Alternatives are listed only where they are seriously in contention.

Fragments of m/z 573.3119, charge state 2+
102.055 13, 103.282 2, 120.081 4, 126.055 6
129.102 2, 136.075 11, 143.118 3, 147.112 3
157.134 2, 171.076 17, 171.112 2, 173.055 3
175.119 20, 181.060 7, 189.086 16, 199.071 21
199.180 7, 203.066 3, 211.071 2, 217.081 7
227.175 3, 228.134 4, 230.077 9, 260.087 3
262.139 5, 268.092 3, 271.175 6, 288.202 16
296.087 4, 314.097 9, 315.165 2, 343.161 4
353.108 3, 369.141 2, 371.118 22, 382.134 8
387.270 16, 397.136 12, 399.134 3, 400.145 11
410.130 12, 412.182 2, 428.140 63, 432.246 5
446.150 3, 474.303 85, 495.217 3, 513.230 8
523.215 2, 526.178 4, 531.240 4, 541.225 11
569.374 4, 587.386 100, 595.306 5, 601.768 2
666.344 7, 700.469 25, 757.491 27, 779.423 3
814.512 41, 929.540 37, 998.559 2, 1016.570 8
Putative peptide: ESDGGLLSVLR, probability 99%
Modified residues: none
Calculated monoisotopic mass: 1144.6088 Da
Explained intensity: 78%
Bond coverage: 10 of 10
Stretches of unproven order: none
Ions assigned: y1 (175.119) | y2 (288.202) | y3 (387.270) | y4 (474.303) | y5 (587.386) | y6 (700.469) | y7 (757.491) | y8 (814.512) | y9 (929.540) | y10 (1016.570) | b2 (217.081) | b5 (446.150) | y2-NH3 (271.175) | y5-H2O (569.374) | y10-H2O (998.559) | b2-H2O (199.071) | b3-H2O (314.097) | b4-H2O (371.118) | b5-H2O (428.140) | b6-H2O (541.225) | a1 (102.055) | a2 (189.086) | int(GL-CO) (143.118) | int(GL) (171.112) | int(DG) (173.055) | int(LL-CO) (199.180) | int(SD) (203.066) | int(LL) (227.175) | int(GGL) (228.134) | int(DGG) (230.077) | int(SDG) (260.087) | int(DGGL) (343.161)

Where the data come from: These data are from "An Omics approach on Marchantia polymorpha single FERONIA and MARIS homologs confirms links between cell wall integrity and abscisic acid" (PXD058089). The biological material was derived from Marchantia polymorpha. The proteins underwent trypsin digestion. The mass spectrometer used was Q Exactive Plus, with HCD as the fragmentation method.